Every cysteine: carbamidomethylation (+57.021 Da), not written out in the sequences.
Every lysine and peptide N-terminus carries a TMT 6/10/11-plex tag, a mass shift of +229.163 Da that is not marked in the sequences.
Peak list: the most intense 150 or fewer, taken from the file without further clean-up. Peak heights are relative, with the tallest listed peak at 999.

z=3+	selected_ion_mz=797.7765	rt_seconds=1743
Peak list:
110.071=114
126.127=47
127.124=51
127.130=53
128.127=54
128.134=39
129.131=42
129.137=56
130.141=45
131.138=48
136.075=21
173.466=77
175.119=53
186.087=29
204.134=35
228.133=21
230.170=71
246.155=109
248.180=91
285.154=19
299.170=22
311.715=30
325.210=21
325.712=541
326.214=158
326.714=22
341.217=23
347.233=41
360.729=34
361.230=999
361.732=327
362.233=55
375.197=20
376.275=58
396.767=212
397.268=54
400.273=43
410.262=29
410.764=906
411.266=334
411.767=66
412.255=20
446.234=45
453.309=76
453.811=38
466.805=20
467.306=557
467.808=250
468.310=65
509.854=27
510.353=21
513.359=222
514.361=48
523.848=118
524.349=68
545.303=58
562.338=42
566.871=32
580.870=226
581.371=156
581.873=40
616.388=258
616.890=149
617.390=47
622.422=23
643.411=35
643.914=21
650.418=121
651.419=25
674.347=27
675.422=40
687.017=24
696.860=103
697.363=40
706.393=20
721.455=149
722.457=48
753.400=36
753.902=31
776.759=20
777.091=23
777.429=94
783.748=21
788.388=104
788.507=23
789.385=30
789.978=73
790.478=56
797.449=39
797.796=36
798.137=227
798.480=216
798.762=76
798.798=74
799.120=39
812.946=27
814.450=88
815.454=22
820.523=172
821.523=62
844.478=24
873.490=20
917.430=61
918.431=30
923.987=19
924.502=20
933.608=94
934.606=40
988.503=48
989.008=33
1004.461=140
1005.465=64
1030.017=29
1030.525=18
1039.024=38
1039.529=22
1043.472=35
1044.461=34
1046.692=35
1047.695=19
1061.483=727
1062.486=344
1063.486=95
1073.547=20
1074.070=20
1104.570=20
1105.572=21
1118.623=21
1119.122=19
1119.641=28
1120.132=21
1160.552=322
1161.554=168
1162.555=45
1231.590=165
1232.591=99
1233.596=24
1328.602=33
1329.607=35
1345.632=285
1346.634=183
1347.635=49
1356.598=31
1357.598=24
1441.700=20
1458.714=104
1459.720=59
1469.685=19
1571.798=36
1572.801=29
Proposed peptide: GILHAVLINAVGSENEVAEAR, 0.99
Elemental formula: C101[13C]4H176N29[15N]O33; Theoretical neutral mass: 2390.3121 Da; Error: -1.8 ppm; Intensity explained: 78%; Bonds covered: 19 of 20; Species: Chaetomium thermophilum; Measured neutral mass: 2390.308 Da; Residues whose order the peaks leave open: G1-I2
Fragment annotation:
110.071 → imm H
126.127 → reporter ion
127.124 → reporter ion
127.130 → reporter ion
128.127 → reporter ion
128.134 → reporter ion
129.131 → reporter ion
129.137 → reporter ion
130.141 → reporter ion
131.138 → reporter ion
175.119 → y1
186.087 → internal-NA
228.133 → internal-IN
230.170 → whole tag
246.155 → y2
285.154 → internal-NAV
299.170 → internal-INA
325.712 → b4^2+
326.214 → b4^2+ 13C
326.714 → b4^2+ 13C2
341.217 → internal-LIN
361.230 → b5^2+
361.732 → b5^2+ 13C
362.233 → b5^2+ 13C2
375.197 → y3
400.273 → b2
410.764 → b6^2+
411.266 → b6^2+ 13C
411.767 → b6^2+ 13C2
412.255 → internal-LINA
446.234 → y4
467.306 → b7^2+
467.808 → b7^2+ 13C
468.310 → b7^2+ 13C2
513.359 → b3
514.361 → b3 13C
523.848 → b8^2+
524.349 → b8^2+ 13C
545.303 → y5
580.870 → b9^2+
581.371 → b9^2+ 13C
581.873 → b9^2+ 13C2
616.388 → b10^2+
616.890 → b10^2+ 13C
617.390 → b10^2+ 13C2
622.422 → a4
650.418 → b4
651.419 → b4 13C
674.347 → y6
721.455 → b5
722.457 → b5 13C
788.388 → y7
789.385 → y7 13C
820.523 → b6
821.523 → b6 13C
917.430 → y8
918.431 → y8 13C
933.608 → b7
934.606 → b7 13C
1004.461 → y9
1005.465 → y9 13C
1043.472 → y10-H2O
1044.461 → y10-NH3
1046.692 → b8
1047.695 → b8 13C
1061.483 → y10
1062.486 → y10 13C
1063.486 → y10 13C2
1160.552 → y11
1161.554 → y11 13C
1162.555 → y11 13C2
1231.590 → y12
1232.591 → y12 13C
1233.596 → y12 13C2
1328.602 → y13-NH3
1329.607 → y13-NH3 13C
1345.632 → y13
1346.634 → y13 13C
1347.635 → y13 13C2
1441.700 → y14-NH3
1458.714 → y14
1459.720 → y14 13C
1571.798 → y15
1572.801 → y15 13C

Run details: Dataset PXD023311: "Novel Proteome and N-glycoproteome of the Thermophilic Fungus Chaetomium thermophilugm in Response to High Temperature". This one is from Thermochaetoides thermophila. Sample details: strain: CGMCC 3.17990; material: mycelium; medium: CCM medium; time: 3 days growth; temperature: 30, 50 and 55 °C mixed in one TMT set; fraction: 10. The digesting enzyme was trypsin. Run on Q Exactive Plus, fragmented with HCD.